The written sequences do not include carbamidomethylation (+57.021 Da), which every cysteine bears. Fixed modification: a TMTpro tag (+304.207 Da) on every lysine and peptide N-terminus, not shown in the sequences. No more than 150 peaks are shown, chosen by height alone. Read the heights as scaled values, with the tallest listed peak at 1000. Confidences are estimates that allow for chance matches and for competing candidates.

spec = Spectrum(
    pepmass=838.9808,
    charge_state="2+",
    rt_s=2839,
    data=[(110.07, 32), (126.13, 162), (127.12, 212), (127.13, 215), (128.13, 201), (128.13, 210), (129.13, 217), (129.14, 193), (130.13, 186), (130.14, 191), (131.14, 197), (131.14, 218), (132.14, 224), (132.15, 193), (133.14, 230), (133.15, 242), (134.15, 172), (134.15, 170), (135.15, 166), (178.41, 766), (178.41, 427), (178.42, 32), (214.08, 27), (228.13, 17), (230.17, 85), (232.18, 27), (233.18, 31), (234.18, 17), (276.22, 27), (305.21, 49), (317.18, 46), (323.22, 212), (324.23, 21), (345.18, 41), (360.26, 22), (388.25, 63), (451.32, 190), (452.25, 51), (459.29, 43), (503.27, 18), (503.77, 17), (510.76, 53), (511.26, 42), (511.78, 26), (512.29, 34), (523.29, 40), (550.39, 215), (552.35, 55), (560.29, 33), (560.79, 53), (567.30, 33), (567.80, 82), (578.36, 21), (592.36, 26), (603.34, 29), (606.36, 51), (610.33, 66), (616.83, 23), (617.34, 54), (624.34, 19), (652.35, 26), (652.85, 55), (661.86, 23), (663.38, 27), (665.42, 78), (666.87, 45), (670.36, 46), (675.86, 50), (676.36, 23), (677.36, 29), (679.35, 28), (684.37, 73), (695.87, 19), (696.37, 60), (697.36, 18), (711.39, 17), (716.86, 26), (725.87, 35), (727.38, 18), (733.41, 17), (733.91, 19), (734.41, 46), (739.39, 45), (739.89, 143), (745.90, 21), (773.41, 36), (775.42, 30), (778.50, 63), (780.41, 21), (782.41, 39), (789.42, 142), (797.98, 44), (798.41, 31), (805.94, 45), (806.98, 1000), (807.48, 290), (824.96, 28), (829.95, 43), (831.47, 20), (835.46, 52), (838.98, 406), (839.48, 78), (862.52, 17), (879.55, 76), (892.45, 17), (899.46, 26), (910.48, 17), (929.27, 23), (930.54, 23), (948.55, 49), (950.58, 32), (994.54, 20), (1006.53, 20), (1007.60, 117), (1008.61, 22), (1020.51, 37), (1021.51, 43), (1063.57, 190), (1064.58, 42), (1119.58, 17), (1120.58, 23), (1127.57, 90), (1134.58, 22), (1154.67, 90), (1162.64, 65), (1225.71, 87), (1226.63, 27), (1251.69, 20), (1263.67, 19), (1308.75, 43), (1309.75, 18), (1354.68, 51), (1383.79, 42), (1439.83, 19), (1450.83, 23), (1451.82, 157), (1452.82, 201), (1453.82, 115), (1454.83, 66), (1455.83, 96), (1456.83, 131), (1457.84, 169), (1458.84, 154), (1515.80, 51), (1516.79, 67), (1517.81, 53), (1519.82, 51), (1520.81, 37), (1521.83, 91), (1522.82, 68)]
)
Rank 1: M[Oxidation]AFGATLDVK
Confidence: firm
Alternatives: n/a
Modified residues: oxidation on M1
Chemical formula: C63[13C]14H127N13[15N]4O21S
Precursor error: +0.4 ppm
Matched intensity: 56%
Cleavages seen: 9 of 9
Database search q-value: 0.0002
Species: Homo sapiens
Observed mass: 1675.947 Da
Marked peaks: 451.32: y1, 550.39: y2, 665.42: y3, 778.50: y4, 879.55: y5, 950.58: y6, 1007.60: y7, 1154.67: y8, 1225.71: y9, 452.25: b1, 523.29: b2, 670.36: b3, 727.38: b4, 798.41: b5, 899.46: b6, 1127.57: b8, 1226.63: b9, 862.52: y5-NH3, 459.29: b2-CH4SO, 606.36: b3-CH4SO, 663.38: b4-CH4SO, 734.41: b5-CH4SO, 835.46: b6-CH4SO, 948.55: b7-CH4SO, 994.54: b7-H2O, 1063.57: b8-CH4SO, 1162.64: b9-CH4SO, 806.98: p-CH4SO^2, 838.98: p^2, 305.21: tag ion, 126.13: reporter ion, 127.12: reporter ion, 127.13: reporter ion, 128.13: reporter ion, 128.13: reporter ion, 129.13: reporter ion, 129.14: reporter ion, 130.13: reporter ion, 130.14: reporter ion, 131.14: reporter ion, 131.14: reporter ion, 132.14: reporter ion, 132.15: reporter ion, 133.14: reporter ion, 133.15: reporter ion, 134.15: reporter ion, 134.15: reporter ion, 135.15: reporter ion, 807.48: p-CH4SO^2 13C, 839.48: p^2 13C, 1008.61: y7 13C, 1064.58: b8-CH4SO 13C

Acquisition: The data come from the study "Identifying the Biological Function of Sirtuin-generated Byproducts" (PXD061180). The origin of the sample is Homo sapiens. Digest: trypsin. Spectra were recorded on Orbitrap Fusion Lumos using HCD fragmentation.